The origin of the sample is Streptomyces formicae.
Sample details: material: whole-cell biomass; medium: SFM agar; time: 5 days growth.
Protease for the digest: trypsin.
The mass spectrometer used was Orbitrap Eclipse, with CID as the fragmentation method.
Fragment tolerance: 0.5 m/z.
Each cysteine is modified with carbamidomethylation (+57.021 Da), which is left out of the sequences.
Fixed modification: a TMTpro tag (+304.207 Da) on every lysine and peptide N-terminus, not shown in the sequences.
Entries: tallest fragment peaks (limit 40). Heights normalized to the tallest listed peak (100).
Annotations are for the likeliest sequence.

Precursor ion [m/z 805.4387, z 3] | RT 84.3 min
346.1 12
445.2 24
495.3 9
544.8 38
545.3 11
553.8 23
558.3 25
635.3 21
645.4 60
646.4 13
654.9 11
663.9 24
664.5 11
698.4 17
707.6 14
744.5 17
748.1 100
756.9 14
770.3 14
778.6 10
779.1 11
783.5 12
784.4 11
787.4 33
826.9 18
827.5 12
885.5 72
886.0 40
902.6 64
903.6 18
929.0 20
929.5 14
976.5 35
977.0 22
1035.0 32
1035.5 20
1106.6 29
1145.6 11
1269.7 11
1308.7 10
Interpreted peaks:
y3+ +NGR 346.1
y4+ +V 445.2
y5+ +I 558.3
y6+ +S 645.4
y7+ +V 744.5
y9+ +TG 902.6
y11++ +SV 544.8
y12+ +G 1145.6
y13+ +Y 1308.7
y16++ +GTV 783.5
b8+ 1106.6
b8++ 553.8
b9+ +Y 1269.7
b9++ 635.3
b10++ +G 663.9
b11++ +S 707.6
b12++ +V 756.9
b15++ +TGV 885.5
b16++ +S 929.0
b18++ +IV 1035.0
b11-H2O++ 698.4
b12-H2O++ 748.1
b14-H2O++ 826.9
b17-H2O++ 976.5
y13++ or b10-H2O++ 654.9
y6+ 13C 646.4
y9+ 13C 903.6
ID: VVQSMGTVYGSVTGVSIVNGR
Posterior probability: 0.99
Molecular formula: C98[13C]7H177N27[15N]2O33S
Error: -0.7 ppm
Explained intensity: 77%
Cleavages seen: 11 of 20
Protein: DUF4097 domain-containing protein (KY5_2565, A0A291Q7X3)
Position in protein: 86-106
Species: Streptomyces formicae
Neutral mass: 2413.294 Da
Order not fixed by the main ion series: V1-M5, G6-V8, T13-G14, N19-R21